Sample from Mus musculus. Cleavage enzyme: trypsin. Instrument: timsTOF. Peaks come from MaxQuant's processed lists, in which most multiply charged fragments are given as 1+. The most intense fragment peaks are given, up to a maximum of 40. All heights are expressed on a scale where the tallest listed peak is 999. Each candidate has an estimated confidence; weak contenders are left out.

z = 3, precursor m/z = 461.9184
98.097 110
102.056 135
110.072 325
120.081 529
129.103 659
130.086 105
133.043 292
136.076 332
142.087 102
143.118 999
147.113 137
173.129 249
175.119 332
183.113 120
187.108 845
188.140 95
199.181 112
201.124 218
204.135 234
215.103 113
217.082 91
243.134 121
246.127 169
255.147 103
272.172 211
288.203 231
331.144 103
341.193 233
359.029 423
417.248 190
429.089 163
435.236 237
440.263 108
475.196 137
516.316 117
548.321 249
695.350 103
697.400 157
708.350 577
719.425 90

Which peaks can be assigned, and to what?
110.072 is Imm-H | 129.103 is y1-H2O | 130.086 is y1-NH3 | 133.043 is Imm-C(cam) | 143.118 is a1 | 147.113 is y1 | 187.108 is y2-NH3 | 204.135 is y2 | 331.144 is b2 | 341.193 is y3 | 440.263 is y4 | 475.196 is b4 | 697.400 is y7

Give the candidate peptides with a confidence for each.
[+57.0215]-LC[+57.0215]SGVLGTVVHGK
ID confidence: 0.90
Runners-up: -